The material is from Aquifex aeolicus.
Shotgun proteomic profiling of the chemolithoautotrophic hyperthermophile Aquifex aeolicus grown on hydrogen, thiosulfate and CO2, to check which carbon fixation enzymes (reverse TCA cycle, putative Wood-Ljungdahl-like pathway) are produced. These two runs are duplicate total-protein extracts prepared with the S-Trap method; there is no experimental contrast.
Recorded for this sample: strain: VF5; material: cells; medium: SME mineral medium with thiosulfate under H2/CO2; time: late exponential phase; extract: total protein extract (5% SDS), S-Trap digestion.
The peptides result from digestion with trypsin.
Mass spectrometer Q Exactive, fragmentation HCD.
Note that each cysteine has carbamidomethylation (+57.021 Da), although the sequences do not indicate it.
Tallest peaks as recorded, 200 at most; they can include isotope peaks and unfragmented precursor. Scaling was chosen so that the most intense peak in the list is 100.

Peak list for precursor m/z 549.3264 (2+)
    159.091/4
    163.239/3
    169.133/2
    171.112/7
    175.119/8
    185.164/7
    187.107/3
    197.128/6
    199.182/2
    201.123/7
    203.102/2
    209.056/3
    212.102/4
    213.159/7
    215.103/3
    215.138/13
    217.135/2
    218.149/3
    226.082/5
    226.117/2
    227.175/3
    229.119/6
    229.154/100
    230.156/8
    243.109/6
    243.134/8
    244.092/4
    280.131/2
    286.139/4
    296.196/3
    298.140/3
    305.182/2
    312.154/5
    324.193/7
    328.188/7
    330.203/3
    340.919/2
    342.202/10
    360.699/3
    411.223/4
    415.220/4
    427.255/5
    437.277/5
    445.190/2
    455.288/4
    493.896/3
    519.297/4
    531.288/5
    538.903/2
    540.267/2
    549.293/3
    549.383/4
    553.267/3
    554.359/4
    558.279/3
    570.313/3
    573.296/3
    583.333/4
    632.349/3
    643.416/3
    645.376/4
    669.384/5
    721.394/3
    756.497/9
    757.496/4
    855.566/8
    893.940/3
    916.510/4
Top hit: EIVLVDVTPL
Assignment confidence: almost certain
Lower-ranked matches: none found
Mods: none
Formula: C51H88N10O16
Matched intensity: 54%
Backbone bonds with an ion: 7 of 9
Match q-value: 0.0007
From protein: Chaperone protein DnaK (dnaK, O67118)
Observed mass: 1096.638 Da
Order not fixed by the main ion series: E1-I2, P9-L10
Fragment matches: 229.154 is y2 | 215.138 is a2 | 342.202 is b3 | 243.134 is b2 | 230.156 is y2 isotope | 328.188 is int LVD | 185.164 is int IV-CO | 213.159 is int IV | 201.123 is int VT | 324.193 is b3-H2O | 437.277 is b4-H2O | 427.255 is int VLVD | 669.384 is b6 | 554.359 is b5 | 455.288 is b4 | 415.220 is int VDVT | 187.107 is int VD-CO | 330.203 is y3 | 215.103 is int VD